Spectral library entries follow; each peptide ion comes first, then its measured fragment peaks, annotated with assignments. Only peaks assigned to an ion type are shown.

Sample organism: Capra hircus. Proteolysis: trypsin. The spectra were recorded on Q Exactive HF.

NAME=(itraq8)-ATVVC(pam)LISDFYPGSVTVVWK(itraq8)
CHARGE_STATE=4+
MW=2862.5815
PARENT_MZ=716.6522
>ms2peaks
(136.076,35.2) immonium Y
(155.082,17.2) int(PG)
(159.092,29.7) immonium W
(201.124,16.4) int(TV)
(224.103,26.7) int(PGS-18)
(242.114,27.4) int(PGS)
(305.209,13.0) tag ion
(341.181,14.3) int(PGSV)
(350.135,20.7) int(SDF)
(376.246,31.5) b1
(451.315,84.9) y1
(459.285,24.3) b2-18
(477.294,55.7) b2
(558.353,20.2) b3-18
(576.363,85.5) b3
(637.394,87.0) y2
(675.431,100.0) b4
(736.461,46.4) y3
(835.532,12.7) y4
(849.479,54.6) b5
(936.581,21.6) y5
(962.561,46.0) b6
(1276.769,12.0) y9
(1277.716,14.7) b9
P(correct): 90%

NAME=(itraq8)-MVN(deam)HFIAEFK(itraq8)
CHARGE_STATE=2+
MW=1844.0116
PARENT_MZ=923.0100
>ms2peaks
(110.071,45.9) immonium H
(408.254,23.4) a1
(436.249,100.0) b1
(451.310,27.1) y1
(535.321,43.6) b2
(650.344,85.3) b3
(787.406,28.1) b4
(798.456,19.5) y4
(934.476,18.1) b5
(1195.669,18.9) y7
P(correct): 99%

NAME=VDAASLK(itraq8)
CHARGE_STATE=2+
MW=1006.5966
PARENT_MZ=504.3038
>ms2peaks
(143.082,9.6) int(AA)
(159.077,16.3) int(AS)
(173.129,12.3) int(SL-28)
(187.072,21.3) int(DA)
(187.108,30.2) a2
(201.124,3.4) int(SL)
(212.103,6.2) int(AAS-18)
(215.103,100.0) b2
(230.114,6.1) int(AAS)
(258.109,7.9) int(DAA)
(258.145,3.4) a3
(286.140,38.7) b3
(305.208,6.1) tag ion
(451.314,69.5) y1
(564.398,20.9) y2
(651.430,29.3) y3
(722.472,9.1) y4
(793.504,4.6) y5
P(correct): 98%